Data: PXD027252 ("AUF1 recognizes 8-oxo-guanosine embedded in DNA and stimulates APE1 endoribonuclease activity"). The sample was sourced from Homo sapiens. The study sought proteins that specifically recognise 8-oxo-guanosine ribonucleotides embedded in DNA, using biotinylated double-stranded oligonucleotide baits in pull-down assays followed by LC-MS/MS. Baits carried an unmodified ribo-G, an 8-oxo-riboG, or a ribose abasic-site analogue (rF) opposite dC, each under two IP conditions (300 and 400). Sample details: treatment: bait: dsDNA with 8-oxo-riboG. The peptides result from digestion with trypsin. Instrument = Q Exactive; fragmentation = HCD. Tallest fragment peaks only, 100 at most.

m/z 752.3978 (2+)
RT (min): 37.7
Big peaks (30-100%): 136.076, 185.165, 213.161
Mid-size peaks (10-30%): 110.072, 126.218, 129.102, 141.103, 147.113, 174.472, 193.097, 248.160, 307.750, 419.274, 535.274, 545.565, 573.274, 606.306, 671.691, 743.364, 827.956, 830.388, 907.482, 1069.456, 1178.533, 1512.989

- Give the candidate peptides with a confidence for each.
  1. IVIGYQSHADTATK: 99%

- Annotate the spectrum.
  110.072 is imm H, 129.102 is y1-H2O, 136.076 is imm Y, 147.113 is y1, 185.165 is a2, 213.161 is b2, 248.160 is y2, 535.274 is y5, 606.306 is y6, 743.364 is y7, 830.388 is y8, 1178.533 is y11

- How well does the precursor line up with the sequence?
  That is an error of +5.4 ppm, since the calculated m/z is 752.3937.

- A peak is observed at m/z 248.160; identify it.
  The ion at m/z 248.160 is y2, corresponding to the last 2 residues (TK), charge 1+.